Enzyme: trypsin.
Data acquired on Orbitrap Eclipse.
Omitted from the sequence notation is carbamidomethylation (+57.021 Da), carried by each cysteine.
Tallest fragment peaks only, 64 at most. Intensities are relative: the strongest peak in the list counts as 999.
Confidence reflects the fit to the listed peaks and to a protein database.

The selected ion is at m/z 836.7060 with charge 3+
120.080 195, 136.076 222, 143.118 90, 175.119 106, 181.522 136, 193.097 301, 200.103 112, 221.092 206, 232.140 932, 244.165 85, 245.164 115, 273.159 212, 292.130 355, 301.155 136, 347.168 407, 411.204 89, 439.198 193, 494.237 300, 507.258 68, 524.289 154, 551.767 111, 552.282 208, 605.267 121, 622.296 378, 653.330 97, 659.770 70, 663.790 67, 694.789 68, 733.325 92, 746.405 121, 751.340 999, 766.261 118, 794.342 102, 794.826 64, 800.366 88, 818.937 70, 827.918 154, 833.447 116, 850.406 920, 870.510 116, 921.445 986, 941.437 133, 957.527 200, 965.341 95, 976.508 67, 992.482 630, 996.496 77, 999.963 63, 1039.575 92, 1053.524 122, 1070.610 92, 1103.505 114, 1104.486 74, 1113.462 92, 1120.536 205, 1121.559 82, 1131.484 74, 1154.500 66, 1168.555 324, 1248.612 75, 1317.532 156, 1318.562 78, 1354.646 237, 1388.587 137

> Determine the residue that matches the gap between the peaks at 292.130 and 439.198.
Gap of 147.068 observed, consistent with residue mass 147.068 for phenylalanine (F).

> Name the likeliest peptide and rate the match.
  GYAFLTM(+15.99)DSEEGAQAAVEQFN(+0.98)GR, confident

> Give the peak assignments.
175.119 -> y1; 232.140 -> y2; 347.168 -> y3; 494.237 -> y4; 622.296 -> y5; 751.340 -> y6; 850.406 -> y7; 921.445 -> y8; 992.482 -> y9; 1120.536 -> y10; 221.092 -> b2; 292.130 -> b3; 439.198 -> b4; 552.282 -> b5; 653.330 -> b6; 800.366 -> b7; 1317.532 -> b12; 605.267 -> y5-NH3; 733.325 -> y6-H2O; 1103.505 -> y10-NH3; 551.767 -> y10-H2O++; 1113.462 -> b10-H2O; 193.097 -> a2; 411.204 -> a4; 524.289 -> a5; 200.103 -> AQ internal; 120.080 -> imm. F; 136.076 -> imm. Y

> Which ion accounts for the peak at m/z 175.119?
mz=175.119; ion=y1; description=the last residue (R), charge 1+

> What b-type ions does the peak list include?
b2, b3, b4, b5, b6, b7 and b12.

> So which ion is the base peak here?
The peak at m/z 751.340 is y6: the last 6 residues (EQFNGR), charge 1+.

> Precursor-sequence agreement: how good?
Calculation gives m/z 836.7043, hence an error of +2.0 ppm.